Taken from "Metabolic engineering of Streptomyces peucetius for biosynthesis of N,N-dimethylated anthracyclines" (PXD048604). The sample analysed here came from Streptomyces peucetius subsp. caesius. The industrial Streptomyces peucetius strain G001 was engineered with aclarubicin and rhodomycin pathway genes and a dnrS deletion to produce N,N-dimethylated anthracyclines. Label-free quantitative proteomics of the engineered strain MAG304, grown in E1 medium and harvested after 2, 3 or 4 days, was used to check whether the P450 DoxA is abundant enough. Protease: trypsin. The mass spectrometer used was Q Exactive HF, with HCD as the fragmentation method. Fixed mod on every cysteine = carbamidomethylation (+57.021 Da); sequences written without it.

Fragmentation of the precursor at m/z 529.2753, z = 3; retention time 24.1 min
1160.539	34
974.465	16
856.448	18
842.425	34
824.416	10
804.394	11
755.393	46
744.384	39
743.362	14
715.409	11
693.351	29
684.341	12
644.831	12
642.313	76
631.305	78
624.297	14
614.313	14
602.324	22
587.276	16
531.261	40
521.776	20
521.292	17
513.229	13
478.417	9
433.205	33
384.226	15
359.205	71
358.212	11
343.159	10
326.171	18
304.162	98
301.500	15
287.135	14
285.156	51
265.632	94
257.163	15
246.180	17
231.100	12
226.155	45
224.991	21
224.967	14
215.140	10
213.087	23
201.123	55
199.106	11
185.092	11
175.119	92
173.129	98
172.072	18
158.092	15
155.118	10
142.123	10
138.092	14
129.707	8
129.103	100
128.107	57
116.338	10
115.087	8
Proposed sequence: VTPKGETELTPEER
Certainty: 99%
Modified residues: none
Chemical formula: C67H112N18O26
Mass error: +2.9 ppm
Taxon: Streptomyces peucetius
Identified fragments:
| m/z | ion |
|---|---|
| 158.092 | y1-NH3 |
| 173.129 | a2 |
| 175.119 | y1 |
| 199.106 | int(TP) |
| 201.123 | b2 |
| 213.087 | int(ET-H2O) |
| 215.140 | int(LT) |
| 226.155 | int(PK) |
| 231.100 | int(ET) |
| 265.632 | y4²⁺ |
| 287.135 | y2-NH3 |
| 304.162 | y2 |
| 384.226 | int(TPKG) |
| 433.205 | y3 |
| 513.229 | y4-NH3 |
| 631.305 | y5 |
| 642.313 | int(PKGETE) |
| 644.831 | y11²⁺ |
| 684.341 | y12-H2O²⁺ |
| 693.351 | y12²⁺ |
| 744.384 | y6 |
| 824.416 | b8-H2O |
| 842.425 | b8 |
| 974.465 | y8 |
| 1160.539 | y10 |